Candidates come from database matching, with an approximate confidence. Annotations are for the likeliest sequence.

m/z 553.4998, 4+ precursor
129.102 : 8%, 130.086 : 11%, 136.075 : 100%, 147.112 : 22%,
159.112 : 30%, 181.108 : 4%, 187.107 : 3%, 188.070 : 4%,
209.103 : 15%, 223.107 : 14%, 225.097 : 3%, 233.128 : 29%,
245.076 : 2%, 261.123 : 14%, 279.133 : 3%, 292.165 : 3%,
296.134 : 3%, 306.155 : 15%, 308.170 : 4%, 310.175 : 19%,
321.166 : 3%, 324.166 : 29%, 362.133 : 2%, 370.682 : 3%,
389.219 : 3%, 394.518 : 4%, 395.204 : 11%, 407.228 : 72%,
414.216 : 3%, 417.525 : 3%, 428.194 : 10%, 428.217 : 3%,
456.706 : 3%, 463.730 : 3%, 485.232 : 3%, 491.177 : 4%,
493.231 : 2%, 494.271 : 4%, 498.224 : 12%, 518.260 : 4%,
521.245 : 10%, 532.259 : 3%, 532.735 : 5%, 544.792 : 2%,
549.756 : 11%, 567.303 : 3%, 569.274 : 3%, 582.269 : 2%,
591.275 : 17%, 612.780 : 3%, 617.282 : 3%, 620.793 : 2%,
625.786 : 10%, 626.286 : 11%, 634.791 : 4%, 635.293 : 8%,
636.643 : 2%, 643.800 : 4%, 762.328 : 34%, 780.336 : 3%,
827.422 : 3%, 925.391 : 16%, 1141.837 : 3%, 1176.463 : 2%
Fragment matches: 136.075: immonium Y; 407.228: y3; 762.328: y6; 159.112: a2; 324.166: b3; 233.128: internal-PY-CO; 147.112: y1; 310.175: y2; 591.275: b12-H2O++; 925.391: y7; 209.103: internal-HA; 306.155: b3-H2O; 261.123: internal-PY; 395.204: b4; 130.086: y1-NH3; 549.756: b11++; 521.245: b10++; 129.102: y1-H2O; 181.108: internal-HA-CO; 494.271: b5; 518.260: y4-H2O; 643.800: b13++; 308.170: internal-VHA; 634.791: b13-H2O++; 428.217: b8++; 225.097: internal-HS; 389.219: y3-H2O; 187.107: b2; 463.730: b9++; 292.165: y2-H2O; 296.134: internal-SHA
Hits:
1. SVHAVHSHADGTSYD[-18.0106]EEPYK | weak, 40%
2. SVHAVHSHADGTSYDEE[-18.0106]PYK | very weak, 30%
3. SVHAVHSHADGTSYDE[-18.0106]EPYK | very weak, 10%
4. SVHAVHSHADGT[-18.0106]SYDEEPYK | very weak, 10%
The fragments leave the site open.
From protein: Dolichyl-diphosphooligosaccharide--protein glycosyltransferase subunit WBP1 (WBP1, P33767)
Observed mass: 2209.970 Da

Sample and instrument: Species of origin: Saccharomyces cerevisiae. The study compares the two isoforms of the yeast oligosaccharyltransferase complex, containing either Ost3p or Ost6p, purified from engineered strains that express only one isoform. Mass spectrometry of the purified complexes measured glycosylation site occupancy (after EndoH treatment) and site-specific glycan profiles on the complex glycoproteins Stt3p, Wbp1p and Ost1p. Kinetic assays with synthetic peptides and lipid-linked oligosaccharides were done separately by UPLC. Sample details: strain: BY4742 derivative; material: purified oligosaccharyltransferase complex; genotype: OST3 complex only (ost6 deletion, OST3 overexpression, OST4-1D4 tag); extract: tryptic peptides, EndoH deglycosylated. The protease here was trypsin. The peptide ions were fragmented by HCD; the mass spectrometer was Q Exactive.